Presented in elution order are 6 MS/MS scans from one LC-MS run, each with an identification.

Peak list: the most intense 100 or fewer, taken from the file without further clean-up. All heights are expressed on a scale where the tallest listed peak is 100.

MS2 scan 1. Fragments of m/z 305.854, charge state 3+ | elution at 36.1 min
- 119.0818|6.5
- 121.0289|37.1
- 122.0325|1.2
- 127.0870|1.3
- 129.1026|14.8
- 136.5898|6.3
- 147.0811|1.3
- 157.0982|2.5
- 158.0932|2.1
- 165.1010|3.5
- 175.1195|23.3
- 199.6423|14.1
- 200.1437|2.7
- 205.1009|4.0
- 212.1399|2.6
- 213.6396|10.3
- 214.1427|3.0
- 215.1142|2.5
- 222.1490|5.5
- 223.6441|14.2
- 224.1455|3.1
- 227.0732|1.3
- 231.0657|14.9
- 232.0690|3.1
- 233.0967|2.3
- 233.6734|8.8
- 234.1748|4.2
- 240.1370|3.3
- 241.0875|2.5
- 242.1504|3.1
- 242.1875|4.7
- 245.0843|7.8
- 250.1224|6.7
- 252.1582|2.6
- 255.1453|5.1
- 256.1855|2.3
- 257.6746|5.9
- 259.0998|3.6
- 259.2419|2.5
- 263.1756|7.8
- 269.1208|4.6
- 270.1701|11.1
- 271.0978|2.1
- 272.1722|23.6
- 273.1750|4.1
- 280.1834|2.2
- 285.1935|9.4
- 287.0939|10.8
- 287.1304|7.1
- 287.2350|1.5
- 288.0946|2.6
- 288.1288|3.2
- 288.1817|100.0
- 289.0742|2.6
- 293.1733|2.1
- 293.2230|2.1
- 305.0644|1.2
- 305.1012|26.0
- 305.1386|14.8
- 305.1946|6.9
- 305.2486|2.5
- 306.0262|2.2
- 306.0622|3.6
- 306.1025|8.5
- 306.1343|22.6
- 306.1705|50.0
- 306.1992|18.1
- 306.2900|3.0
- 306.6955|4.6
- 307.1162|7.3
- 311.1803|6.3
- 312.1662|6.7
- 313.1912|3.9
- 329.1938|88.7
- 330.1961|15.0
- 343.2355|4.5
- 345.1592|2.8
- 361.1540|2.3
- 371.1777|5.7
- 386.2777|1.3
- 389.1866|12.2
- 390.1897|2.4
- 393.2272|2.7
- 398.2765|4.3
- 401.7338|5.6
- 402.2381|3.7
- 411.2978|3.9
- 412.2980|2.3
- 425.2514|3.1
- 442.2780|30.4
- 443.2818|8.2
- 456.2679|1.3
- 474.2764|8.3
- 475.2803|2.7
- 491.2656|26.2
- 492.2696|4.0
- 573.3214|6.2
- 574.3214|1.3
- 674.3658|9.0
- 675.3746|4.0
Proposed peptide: LKTMLGPR (confidence 0.99)
Explained intensity: 30%
Peak labels: 136.5898 y2^2+, 158.0932 y1-17, 165.1010 y3^2+, 175.1195 y1, 242.1875 b2, 255.1453 y2-17, 272.1722 y2, 273.1750 y2 13C, 312.1662 y3-17, 329.1938 y3, 330.1961 y3 13C, 343.2355 b3, 401.7338 y7^2+, 402.2381 y7^2+ 13C, 425.2514 y4-17, 442.2780 y4, 443.2818 y4 13C, 456.2679 b4-18, 474.2764 b4, 475.2803 b4 13C, 573.3214 y5, 574.3214 y5 13C, 674.3658 y6, 675.3746 y6 13C

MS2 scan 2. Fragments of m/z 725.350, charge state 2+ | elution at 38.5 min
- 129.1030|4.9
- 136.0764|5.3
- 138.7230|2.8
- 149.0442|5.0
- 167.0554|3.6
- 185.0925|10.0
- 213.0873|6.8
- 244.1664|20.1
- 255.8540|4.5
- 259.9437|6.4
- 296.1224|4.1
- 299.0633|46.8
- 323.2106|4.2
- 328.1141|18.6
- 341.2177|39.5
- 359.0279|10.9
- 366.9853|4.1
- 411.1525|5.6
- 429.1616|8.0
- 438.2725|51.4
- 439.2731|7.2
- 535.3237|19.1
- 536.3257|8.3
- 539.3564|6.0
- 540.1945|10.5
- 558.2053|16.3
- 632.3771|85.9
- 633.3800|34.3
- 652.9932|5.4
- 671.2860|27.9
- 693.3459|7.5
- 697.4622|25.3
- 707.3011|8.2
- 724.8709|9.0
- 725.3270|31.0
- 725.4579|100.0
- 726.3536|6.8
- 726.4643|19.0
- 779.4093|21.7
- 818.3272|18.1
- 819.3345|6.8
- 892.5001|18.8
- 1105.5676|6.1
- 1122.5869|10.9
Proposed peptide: DPDTELM(+15.99)PPPPPK (confidence 0.99)
Explained intensity: 60%
Peak labels: 129.1030 y1-18, 185.0925 a2, 213.0873 b2, 244.1664 y2, 323.2106 y3-18, 328.1141 b3, 341.2177 y3, 411.1525 b4-18, 429.1616 b4, 438.2725 y4, 439.2731 y4 13C, 535.3237 y5, 536.3257 y5 13C, 540.1945 b5-18, 558.2053 b5, 632.3771 y6, 633.3800 y6 13C, 671.2860 b6, 779.4093 y7, 818.3272 b7, 819.3345 b7 13C, 892.5001 y8, 1105.5676 y10-17, 1122.5869 y10

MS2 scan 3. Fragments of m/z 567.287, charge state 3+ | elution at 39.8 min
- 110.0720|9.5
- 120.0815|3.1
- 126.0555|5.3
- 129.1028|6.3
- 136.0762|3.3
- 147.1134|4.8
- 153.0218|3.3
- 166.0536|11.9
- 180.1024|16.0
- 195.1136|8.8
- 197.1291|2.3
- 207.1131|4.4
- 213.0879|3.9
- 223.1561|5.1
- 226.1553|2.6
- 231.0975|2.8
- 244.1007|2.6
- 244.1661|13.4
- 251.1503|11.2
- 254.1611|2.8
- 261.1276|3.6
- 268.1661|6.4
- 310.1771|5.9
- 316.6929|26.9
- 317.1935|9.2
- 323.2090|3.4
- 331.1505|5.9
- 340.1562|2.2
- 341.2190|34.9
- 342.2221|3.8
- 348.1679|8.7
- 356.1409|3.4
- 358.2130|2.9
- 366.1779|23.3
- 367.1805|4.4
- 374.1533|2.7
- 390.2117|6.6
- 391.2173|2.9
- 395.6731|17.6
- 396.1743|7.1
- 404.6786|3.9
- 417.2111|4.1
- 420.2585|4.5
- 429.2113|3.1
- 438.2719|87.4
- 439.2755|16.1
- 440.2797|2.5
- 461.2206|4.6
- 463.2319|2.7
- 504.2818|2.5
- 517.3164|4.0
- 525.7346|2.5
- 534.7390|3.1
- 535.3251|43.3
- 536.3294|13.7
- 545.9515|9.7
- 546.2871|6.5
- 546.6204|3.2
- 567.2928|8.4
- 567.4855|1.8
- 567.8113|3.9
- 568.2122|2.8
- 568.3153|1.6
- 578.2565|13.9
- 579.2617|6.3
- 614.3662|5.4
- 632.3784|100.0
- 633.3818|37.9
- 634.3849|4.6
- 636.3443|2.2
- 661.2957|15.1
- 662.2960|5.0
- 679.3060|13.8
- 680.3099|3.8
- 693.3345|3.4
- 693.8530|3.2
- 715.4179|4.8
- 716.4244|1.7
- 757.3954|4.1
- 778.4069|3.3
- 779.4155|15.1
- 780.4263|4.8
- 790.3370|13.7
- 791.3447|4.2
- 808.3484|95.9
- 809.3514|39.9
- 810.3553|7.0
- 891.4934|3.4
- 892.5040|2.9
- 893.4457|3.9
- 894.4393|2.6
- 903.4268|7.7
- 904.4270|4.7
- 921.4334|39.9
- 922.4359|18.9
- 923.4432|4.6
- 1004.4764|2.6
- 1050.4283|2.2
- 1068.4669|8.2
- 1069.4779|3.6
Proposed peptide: HLDPDTELM(+15.99)PPPPPK (confidence 0.99)
Explained intensity: 86%
Peak labels: 110.0720 immonium H, 129.1028 y1-18, 147.1134 y1, 195.1136 PP internal, 213.0879 DP internal, 223.1561 a2, 226.1553 y2-18, 231.0975 TE internal, 244.1661 y2, 251.1503 b2, 261.1276 LM(+15.99) internal, 268.1661 y5^2+, 316.6929 y6^2+, 317.1935 y6^2+ 13C, 323.2090 y3-18, 331.1505 b6-18^2+, 340.1562 b6^2+, 341.2190 y3, 342.2221 y3 13C, 348.1679 b3-18, 358.2130 y7-64^2+, 366.1779 b3, 367.1805 b3 13C, 390.2117 y7^2+, 395.6731 b7-18^2+, 396.1743 b7-18^2+ 13C, 404.6786 b7^2+, 420.2585 y4-18, 438.2719 y4, 439.2755 y4 13C, 440.2797 y4 13C2, 461.2206 b8^2+, 463.2319 b4, 525.7346 b9-18^2+, 534.7390 b9^2+, 535.3251 y5, 536.3294 y5 13C, 545.9515 p-64^3+, 546.2871 p-64^3+ 13C, 546.6204 p-64^3+ 13C2, 578.2565 b5, 579.2617 b5 13C, 632.3784 y6, 633.3818 y6 13C, 634.3849 y6 13C2, 661.2957 b6-18, 662.2960 b6-18 13C, 679.3060 b6, 680.3099 b6 13C, 715.4179 y7-64, 716.4244 y7-64 13C, 779.4155 y7, 790.3370 b7-18, 791.3447 b7-18 13C, 808.3484 b7, 809.3514 b7 13C, 810.3553 b7 13C2, 903.4268 b8-18, 904.4270 b8-18 13C, 921.4334 b8, 922.4359 b8 13C, 923.4432 b8 13C2, 1004.4764 b9-64, 1068.4669 b9, 1069.4779 b9 13C

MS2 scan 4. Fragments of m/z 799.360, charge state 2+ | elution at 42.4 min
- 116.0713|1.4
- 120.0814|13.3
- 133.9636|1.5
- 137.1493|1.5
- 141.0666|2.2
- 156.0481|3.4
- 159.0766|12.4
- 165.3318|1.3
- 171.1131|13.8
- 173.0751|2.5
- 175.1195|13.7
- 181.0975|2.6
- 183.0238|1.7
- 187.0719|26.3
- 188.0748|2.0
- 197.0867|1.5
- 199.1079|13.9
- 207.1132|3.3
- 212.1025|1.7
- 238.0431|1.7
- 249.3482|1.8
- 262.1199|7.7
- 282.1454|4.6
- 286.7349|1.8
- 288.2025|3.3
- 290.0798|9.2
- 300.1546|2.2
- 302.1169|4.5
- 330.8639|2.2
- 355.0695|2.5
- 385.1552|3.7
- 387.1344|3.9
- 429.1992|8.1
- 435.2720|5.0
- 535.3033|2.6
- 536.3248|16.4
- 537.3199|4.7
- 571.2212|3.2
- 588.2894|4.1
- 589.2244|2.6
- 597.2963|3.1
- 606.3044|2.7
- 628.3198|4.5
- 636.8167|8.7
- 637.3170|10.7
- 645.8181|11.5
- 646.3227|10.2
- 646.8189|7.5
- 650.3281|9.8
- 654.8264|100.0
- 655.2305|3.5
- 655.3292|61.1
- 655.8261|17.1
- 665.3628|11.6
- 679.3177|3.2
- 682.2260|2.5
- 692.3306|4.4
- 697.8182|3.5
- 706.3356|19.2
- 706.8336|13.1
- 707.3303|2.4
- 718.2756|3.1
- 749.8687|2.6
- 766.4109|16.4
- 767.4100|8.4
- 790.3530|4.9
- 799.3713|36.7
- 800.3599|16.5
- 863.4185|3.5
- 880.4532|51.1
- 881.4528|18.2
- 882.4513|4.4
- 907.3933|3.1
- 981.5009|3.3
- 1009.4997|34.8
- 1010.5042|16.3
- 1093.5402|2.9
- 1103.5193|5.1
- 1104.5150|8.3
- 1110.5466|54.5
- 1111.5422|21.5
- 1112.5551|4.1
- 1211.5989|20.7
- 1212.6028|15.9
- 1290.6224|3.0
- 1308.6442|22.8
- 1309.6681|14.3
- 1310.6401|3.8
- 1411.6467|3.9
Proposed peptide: EC(+57.02)PTTENTETFIR (confidence 0.90)
Explained intensity: 69%
Peak labels: 120.0814 immonium F, 171.1131 PT-28 internal, 175.1195 y1, 181.0975 PT-18 internal, 199.1079 PT internal, 282.1454 PTT-18 internal, 288.2025 y2, 290.0798 b2, 300.1546 PTT internal, 387.1344 b3, 429.1992 PTTE internal, 435.2720 y3, 536.3248 y4, 571.2212 b5-18, 589.2244 b5, 597.2963 y10-18^2+, 606.3044 y10^2+, 645.8181 y11-18^2+, 646.3227 y11-18^2+ 13C, 646.8189 y11-18^2+ 13C2, 654.8264 y11^2+, 655.3292 y11^2+ 13C, 655.8261 y11^2+ 13C2, 665.3628 y5, 718.2756 b6, 766.4109 y6, 767.4100 y6 13C, 790.3530 p-18^2+, 863.4185 y7-17, 880.4532 y7, 881.4528 y7 13C, 882.4513 y7 13C2, 1009.4997 y8, 1010.5042 y8 13C, 1110.5466 y9, 1111.5422 y9 13C, 1112.5551 y9 13C2, 1211.5989 y10, 1212.6028 y10 13C, 1290.6224 y11-18, 1308.6442 y11

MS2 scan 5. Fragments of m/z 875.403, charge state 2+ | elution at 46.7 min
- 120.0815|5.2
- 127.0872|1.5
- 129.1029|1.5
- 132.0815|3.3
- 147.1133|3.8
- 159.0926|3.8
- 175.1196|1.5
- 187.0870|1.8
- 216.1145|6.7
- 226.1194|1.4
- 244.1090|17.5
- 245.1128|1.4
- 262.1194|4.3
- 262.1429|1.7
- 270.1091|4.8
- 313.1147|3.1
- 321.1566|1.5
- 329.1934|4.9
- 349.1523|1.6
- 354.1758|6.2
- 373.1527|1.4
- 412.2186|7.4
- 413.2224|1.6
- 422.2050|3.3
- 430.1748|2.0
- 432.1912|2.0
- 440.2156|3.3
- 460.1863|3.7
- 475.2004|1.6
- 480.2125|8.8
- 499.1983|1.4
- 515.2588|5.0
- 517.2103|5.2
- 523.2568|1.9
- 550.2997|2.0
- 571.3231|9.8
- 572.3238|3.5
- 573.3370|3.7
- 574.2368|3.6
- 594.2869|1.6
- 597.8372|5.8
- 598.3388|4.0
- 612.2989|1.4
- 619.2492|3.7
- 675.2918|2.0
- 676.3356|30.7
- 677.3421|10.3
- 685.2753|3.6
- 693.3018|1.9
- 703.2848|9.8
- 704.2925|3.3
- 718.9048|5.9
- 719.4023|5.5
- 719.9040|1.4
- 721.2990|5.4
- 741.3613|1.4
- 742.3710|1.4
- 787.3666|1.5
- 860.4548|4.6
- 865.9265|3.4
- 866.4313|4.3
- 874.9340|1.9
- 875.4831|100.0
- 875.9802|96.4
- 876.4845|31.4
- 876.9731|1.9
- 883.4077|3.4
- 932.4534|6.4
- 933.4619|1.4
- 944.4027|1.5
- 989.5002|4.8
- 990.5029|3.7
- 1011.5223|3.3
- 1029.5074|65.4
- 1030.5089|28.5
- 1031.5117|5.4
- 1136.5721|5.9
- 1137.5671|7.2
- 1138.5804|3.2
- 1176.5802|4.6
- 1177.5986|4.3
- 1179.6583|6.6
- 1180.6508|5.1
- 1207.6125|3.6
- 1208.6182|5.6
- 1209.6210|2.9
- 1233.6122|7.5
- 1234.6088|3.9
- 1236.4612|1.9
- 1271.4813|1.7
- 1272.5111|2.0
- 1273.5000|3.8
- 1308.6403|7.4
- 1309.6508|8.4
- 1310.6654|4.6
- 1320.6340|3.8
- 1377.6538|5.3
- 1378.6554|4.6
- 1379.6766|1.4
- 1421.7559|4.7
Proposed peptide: GWEGSGFPGAQPVSMDK (confidence 0.99)
Explained intensity: 39%
Peak labels: 120.0815 immonium F, 129.1029 y1-18, 147.1133 y1, 159.0926 immonium W, 216.1145 a2, 226.1194 QP internal, 244.1090 b2, 245.1128 b2 13C, 262.1429 y2, 349.1523 GSGF internal, 373.1527 b3, 412.2186 QPVS internal, 413.2224 QPVS internal 13C, 430.1748 b4, 460.1863 WEGS internal, 480.2125 y4, 499.1983 b5-18, 515.2588 y10^2+, 517.2103 b5, 550.2997 PGAQPV internal, 574.2368 b6, 676.3356 y6, 677.3421 y6 13C, 693.3018 a7, 703.2848 b7-18, 704.2925 b7-18 13C, 721.2990 b7, 787.3666 y7-17, 932.4534 y9, 933.4619 y9 13C, 1029.5074 y10, 1030.5089 y10 13C, 1031.5117 y10 13C2, 1176.5802 y11, 1233.6122 y12, 1234.6088 y12 13C, 1320.6340 y13, 1377.6538 y14, 1378.6554 y14 13C

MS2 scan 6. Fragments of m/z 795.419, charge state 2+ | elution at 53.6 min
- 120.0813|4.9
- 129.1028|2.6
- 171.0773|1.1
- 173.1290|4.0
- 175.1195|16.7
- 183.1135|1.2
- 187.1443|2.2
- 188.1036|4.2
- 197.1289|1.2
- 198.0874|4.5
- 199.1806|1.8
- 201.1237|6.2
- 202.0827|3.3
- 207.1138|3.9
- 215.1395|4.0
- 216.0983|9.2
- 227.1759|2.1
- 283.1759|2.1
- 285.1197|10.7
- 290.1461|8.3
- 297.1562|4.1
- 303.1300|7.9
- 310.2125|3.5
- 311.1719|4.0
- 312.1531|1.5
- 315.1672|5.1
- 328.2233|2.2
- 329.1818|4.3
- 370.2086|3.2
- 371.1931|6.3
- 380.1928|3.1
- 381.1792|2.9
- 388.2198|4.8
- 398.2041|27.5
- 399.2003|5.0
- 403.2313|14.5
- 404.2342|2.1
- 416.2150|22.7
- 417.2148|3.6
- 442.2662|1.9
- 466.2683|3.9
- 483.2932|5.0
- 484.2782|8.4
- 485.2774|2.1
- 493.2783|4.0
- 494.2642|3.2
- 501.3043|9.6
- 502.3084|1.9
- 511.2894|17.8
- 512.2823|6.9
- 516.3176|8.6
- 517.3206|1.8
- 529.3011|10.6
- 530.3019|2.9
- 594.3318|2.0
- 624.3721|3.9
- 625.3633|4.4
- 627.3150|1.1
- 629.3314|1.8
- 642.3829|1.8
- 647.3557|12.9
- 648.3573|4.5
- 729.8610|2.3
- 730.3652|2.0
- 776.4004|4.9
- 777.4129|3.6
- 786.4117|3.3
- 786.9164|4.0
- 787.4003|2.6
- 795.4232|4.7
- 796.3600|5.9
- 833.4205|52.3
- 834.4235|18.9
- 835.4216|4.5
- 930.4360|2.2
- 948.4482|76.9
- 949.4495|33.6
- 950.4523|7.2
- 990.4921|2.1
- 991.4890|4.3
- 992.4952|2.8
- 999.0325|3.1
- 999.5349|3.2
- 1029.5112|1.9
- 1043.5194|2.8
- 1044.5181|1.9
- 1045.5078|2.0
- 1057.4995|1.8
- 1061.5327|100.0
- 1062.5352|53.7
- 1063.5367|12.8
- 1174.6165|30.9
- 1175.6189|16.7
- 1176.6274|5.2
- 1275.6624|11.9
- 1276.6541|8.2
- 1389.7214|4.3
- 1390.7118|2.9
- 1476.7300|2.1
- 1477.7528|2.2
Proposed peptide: LSNTLLDGEMIIDR (confidence 0.99)
Explained intensity: 85%
Peak labels: 173.1290 a2, 175.1195 y1, 183.1135 b2-18, 187.1443 TL-28 internal, 188.1036 NT-28 internal, 197.1289 TL-18 internal, 198.0874 NT-18 internal, 199.1806 LL-28 internal, 201.1237 b2, 202.0827 SN internal, 215.1395 TL internal, 216.0983 NT internal, 227.1759 LL internal, 285.1197 SNT-18 internal, 290.1461 y2, 297.1562 b3-18, 303.1300 SNT internal, 310.2125 TLL-18 internal, 311.1719 NTL-18 internal, 315.1672 b3, 328.2233 TLL internal, 329.1818 NTL internal, 388.2198 a4, 398.2041 b4-18, 403.2313 y3, 404.2342 y3 13C, 416.2150 b4, 417.2148 b4 13C, 442.2662 NTLL internal, 501.3043 a5, 502.3084 a5 13C, 511.2894 b5-18, 516.3176 y4, 517.3206 y4 13C, 529.3011 b5, 530.3019 b5 13C, 624.3721 b6-18, 625.3633 b6-17, 629.3314 y11-18^2+, 642.3829 b6, 647.3557 y5, 648.3573 y5 13C, 776.4004 y6, 786.4117 p-18^2+, 786.9164 p-18^2+ 13C, 833.4205 y7, 834.4235 y7 13C, 835.4216 y7 13C2, 930.4360 y8-18, 948.4482 y8, 949.4495 y8 13C, 950.4523 y8 13C2, 1043.5194 y9-18, 1044.5181 y9-18 13C, 1057.4995 b10-17, 1061.5327 y9, 1062.5352 y9 13C, 1063.5367 y9 13C2, 1174.6165 y10, 1175.6189 y10 13C, 1176.6274 y10 13C2, 1275.6624 y11, 1476.7300 y13

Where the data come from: The sample analysed here came from Homo sapiens. Fragmentation mode: HCD.